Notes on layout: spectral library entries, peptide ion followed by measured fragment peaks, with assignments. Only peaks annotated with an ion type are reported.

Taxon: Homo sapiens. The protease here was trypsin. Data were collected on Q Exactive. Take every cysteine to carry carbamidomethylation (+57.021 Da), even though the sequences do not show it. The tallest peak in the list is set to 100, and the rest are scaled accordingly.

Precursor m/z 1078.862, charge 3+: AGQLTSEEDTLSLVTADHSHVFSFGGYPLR
2865.349 (100) y26
1503.746 (95) y13
1790.856 (93) y16
2764.314 (82) y25
2090.044 (80) y19
1043.530 (64) y9
1366.689 (59) y12
1279.656 (46) y11
2304.175 (45) y21
1689.812 (44) y15
1618.771 (44) y14
2548.239 (44) y23
1142.598 (39) y10
2419.206 (38) y22
2677.284 (33) y24
2847.358 (29) y26-H2O
2746.308 (26) y25-H2O
2978.442 (23) y27
2203.129 (22) y20
1889.932 (21) y17
2003.014 (20) y18
2530.237 (20) y23-H2O
2659.286 (17) y24-H2O
895.933 (14) y16²⁺
257.124 (13) b3
2072.036 (12) y19-H2O
662.363 (9) y6
809.431 (9) y7
2401.182 (9) y22-H2O
1772.863 (6) y16-H2O
Est. probability: 0.99

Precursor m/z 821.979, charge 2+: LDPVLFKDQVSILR
1105.635 (100) y9
1218.719 (84) y10
958.567 (55) y8
1414.839 (51) y12
830.472 (40) y7
715.445 (20) y6
1317.788 (17) y11
1642.953 (6) prec
425.239 (4) b4
310.212 (4) int PVL
1088.615 (4) y9-NH3
197.128 (4) int PV
488.319 (4) y4
538.323 (3) b5
1529.867 (3) y13
1201.699 (3) y10-NH3
941.546 (3) y8-NH3
698.419 (3) y6-NH3
587.387 (3) y5
169.133 (2) int PV-CO
326.170 (2) b3
397.244 (2) a4
312.155 (2) int DPV
685.395 (2) b6
457.281 (2) int PVLF
700.399 (1) int PVLFKD
585.377 (1) int PVLFK
Est. probability: 0.99

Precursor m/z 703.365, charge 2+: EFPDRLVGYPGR
1405.722 (100) prec
1276.679 (24) y11
1112.584 (20) y10-NH3
917.531 (11) y8
1077.536 (10) b9
1049.541 (8) a9
761.430 (8) y7
1231.609 (7) b11
549.278 (6) y5
1015.533 (5) y9-NH3
1129.611 (5) y10
648.346 (5) y6
1059.522 (4) b9-H2O
914.474 (3) b8
1203.617 (3) a11
312.166 (3) y3-NH3
1259.655 (2) y11-NH3
900.509 (2) y8-NH3
857.455 (2) b7
249.123 (2) a2
329.193 (2) y3
1213.593 (2) b11-H2O
896.458 (1) b8-H2O
645.299 (1) b5
Est. probability: 0.99

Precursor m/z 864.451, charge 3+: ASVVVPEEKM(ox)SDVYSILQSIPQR
841.488 (100) y7
728.405 (79) y6
1041.608 (64) y9
1204.669 (62) y10
400.230 (52) y3
600.346 (49) y5
2136.061 (42) y18
1505.790 (32) y13
2072.063 (28) y18-CH4SO
357.213 (26) b4
954.575 (26) y8
1303.725 (24) y11
1588.823 (24) y14-CH4SO
513.315 (16) y4
1288.606 (14) b12
711.383 (13) y6-NH3
240.134 (12) b3-H2O
258.144 (10) b3
Est. probability: 0.98

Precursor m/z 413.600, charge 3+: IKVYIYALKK
622.392 (100) y5
898.539 (76) y7
735.473 (65) y6
459.328 (58) y4
129.102 (51) y1-H2O
136.076 (34) immonium Y
504.317 (25) b4
388.291 (19) y3
Est. probability: 0.99

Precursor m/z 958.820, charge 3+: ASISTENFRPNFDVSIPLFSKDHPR
1096.589 (100) y9
2603.289 (27) b23
1750.866 (17) a16
886.452 (16) y7
1479.684 (12) b13
1778.866 (12) b16
1647.769 (11) b15-H2O
2516.261 (11) y21
1665.777 (10) b15
1006.494 (10) b9
409.230 (8) y3
1296.703 (8) y11
999.536 (7) y8
739.383 (7) y6
1079.564 (6) y9-NH3
2286.167 (5) y19
1395.778 (5) y12
2586.271 (5) b23-NH3
1208.114 (3) y20²⁺
2172.121 (2) y18
1578.753 (2) b14
652.353 (2) y5
1364.662 (2) b12
Est. probability: 0.99